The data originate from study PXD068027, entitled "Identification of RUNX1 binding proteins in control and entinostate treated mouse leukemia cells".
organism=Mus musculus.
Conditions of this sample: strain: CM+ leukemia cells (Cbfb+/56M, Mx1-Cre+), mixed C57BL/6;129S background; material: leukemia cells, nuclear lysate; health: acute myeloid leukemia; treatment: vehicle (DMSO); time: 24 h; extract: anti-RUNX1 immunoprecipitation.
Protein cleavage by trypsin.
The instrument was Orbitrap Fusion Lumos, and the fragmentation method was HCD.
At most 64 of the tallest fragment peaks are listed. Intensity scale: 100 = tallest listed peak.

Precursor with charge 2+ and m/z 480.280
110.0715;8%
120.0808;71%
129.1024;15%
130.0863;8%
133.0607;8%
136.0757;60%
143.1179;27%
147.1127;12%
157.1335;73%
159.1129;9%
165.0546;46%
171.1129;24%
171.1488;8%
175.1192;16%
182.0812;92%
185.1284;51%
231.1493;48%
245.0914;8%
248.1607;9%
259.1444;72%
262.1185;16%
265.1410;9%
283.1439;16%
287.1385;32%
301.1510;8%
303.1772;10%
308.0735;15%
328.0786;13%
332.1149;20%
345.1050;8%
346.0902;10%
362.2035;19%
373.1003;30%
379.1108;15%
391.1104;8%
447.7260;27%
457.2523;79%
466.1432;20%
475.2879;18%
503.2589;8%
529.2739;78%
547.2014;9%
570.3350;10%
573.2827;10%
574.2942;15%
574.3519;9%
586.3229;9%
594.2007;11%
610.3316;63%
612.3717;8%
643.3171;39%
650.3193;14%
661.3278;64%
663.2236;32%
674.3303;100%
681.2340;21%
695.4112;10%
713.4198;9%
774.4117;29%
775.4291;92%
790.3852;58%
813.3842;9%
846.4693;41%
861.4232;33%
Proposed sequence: IASNVLNTK [99%]
Mods: none
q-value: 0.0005
From protein: General transcription factor 3C polypeptide 1 (Gtf3c1, Q8K284)
Measured neutral mass: 958.545 Da
Stretches of unproven order: S3-N4
Identified fragments: y1-H2O (129.1024), y1-NH3 (130.0863), y1 (147.1127), a2 (157.1335), b2 (185.1284), y2 (248.1607), y3 (362.2035), y4 (475.2879), y5 (574.3519), y7 (775.4291), y8 (846.4693)